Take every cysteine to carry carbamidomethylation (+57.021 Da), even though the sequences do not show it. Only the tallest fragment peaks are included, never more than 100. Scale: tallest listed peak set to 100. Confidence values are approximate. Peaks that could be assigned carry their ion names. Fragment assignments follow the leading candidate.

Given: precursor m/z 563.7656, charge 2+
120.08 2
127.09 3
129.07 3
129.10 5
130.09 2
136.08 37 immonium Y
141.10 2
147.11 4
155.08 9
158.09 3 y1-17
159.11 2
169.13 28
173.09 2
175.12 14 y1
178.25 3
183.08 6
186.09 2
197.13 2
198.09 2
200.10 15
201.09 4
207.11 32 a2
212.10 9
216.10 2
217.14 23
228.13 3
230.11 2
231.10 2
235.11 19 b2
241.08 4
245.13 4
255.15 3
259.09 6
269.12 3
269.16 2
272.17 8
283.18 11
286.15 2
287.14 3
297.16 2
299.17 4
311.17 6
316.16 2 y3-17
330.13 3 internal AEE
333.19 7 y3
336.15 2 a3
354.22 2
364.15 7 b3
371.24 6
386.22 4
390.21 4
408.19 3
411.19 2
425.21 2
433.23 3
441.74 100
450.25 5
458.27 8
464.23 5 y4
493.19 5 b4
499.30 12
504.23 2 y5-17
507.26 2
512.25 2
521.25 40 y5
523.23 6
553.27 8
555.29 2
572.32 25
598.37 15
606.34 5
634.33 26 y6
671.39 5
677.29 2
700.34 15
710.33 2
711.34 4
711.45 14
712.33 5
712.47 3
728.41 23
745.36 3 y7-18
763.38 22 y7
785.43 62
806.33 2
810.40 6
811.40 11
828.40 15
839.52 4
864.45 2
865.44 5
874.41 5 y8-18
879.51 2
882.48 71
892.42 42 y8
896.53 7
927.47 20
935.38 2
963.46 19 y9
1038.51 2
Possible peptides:
1. YAEEIGMGTR | firm
Elemental formula: C47H75N13O17S
Theoretical neutral mass: 1125.5125 Da
Mass error: +3.7 ppm
Matched intensity: 30%
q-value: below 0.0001
Order not shown by the fragments: G8-T9
Likely interfering peptide: LMPGGVNSPVR, 2+, precursor 563.81. Ions: 245.13 -> b2 | 371.24 -> y3 | 458.27 -> y4 | 572.32 -> y5 | 671.39 -> y6 | 728.41 -> y7 | 785.43 -> y8 | 882.48 -> y9

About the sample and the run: This one is from Moorella thermoacetica ATCC 39073. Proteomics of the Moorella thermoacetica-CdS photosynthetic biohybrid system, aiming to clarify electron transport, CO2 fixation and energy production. Sample details: strain: ATCC 39073. Digestion protease: trypsin. Spectra were acquired by HCD fragmentation; the instrument was Orbitrap Fusion Lumos.